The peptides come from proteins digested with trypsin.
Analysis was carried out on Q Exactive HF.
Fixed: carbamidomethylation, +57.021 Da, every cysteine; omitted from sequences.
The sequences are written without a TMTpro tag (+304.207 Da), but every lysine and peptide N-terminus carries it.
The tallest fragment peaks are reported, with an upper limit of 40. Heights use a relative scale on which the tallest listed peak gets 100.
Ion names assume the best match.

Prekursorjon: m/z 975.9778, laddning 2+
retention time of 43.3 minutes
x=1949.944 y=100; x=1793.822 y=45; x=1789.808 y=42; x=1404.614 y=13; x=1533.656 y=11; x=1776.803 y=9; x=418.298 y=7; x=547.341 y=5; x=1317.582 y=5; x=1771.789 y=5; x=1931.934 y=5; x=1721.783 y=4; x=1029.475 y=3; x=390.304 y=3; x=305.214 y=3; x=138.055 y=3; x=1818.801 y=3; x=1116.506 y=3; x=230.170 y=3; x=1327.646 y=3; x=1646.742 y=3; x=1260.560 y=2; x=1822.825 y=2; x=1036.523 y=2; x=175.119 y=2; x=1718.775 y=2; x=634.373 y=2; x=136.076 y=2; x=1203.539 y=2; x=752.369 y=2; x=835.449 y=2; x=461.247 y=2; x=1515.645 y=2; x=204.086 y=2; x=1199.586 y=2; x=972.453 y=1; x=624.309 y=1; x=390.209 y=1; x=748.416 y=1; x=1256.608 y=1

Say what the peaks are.
175.119 -> y1; 390.209 -> y4; 461.247 -> y5; 624.309 -> y6; 752.369 -> y8; 972.453 -> y10; 1029.475 -> y11; 1116.506 -> y12; 1203.539 -> y13; 1260.560 -> y14; 1317.582 -> y15; 1404.614 -> y16; 1533.656 -> y17; 418.298 -> b1; 547.341 -> b2; 634.373 -> b3; 748.416 -> b5; 835.449 -> b6; 1036.523 -> b9; 1199.586 -> b10; 1256.608 -> b11; 1327.646 -> b12; 1515.645 -> y17-H2O; 390.304 -> a1; 136.076 -> imm. Y; 305.214 -> tag ion

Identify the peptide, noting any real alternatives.
#1 LESGGSSGGYGAYAAGSR	0.99

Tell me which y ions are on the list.
y1, y4, y5, y6, y8, y10, y11, y12, y13, y14, y15, y16 and y17.

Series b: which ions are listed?
b1, b2, b3, b5, b6, b9, b10, b11 and b12.